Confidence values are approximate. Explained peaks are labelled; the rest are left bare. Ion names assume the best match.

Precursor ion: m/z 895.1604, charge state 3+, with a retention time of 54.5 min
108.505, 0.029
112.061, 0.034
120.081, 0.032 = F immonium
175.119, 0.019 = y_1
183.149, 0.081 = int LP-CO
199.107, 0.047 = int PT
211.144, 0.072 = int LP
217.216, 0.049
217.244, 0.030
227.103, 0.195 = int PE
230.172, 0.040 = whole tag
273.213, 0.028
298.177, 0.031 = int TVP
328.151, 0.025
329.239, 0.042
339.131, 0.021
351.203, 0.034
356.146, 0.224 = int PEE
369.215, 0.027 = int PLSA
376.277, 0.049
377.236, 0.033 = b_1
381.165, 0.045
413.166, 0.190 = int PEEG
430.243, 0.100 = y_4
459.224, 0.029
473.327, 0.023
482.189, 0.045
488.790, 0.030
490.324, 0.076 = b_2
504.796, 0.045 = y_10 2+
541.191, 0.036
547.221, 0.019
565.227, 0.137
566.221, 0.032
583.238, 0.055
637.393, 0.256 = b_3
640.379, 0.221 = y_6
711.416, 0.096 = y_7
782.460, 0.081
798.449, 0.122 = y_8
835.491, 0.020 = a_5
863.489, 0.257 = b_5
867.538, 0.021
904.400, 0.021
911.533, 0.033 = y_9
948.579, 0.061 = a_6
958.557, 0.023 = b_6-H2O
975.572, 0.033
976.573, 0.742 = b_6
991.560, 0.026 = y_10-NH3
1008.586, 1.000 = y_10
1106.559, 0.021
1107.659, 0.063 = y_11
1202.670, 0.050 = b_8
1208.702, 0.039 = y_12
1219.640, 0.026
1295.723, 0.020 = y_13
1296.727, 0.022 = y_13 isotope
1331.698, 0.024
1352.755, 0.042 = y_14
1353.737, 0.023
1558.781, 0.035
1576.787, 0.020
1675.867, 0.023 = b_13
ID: [TMT6plex]-FLFPELPEEGSTVPLSAPLPTGR (confidence 99%)
Cleavages seen: 17 of 22
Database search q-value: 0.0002
Protein: Alsin (Als2, P0C5Y8)
Position in protein: 1422-1444

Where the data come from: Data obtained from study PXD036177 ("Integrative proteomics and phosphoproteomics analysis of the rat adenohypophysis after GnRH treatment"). Sample: Rattus norvegicus. Conditions of this sample: material: adenohypophysis; multiplexed conditions: negative control and GnRH (gonadorelin) treated. The protein sample was treated with trypsin for digestion. The fragmentation method was HCD, and the measurements were made on Q Exactive HF.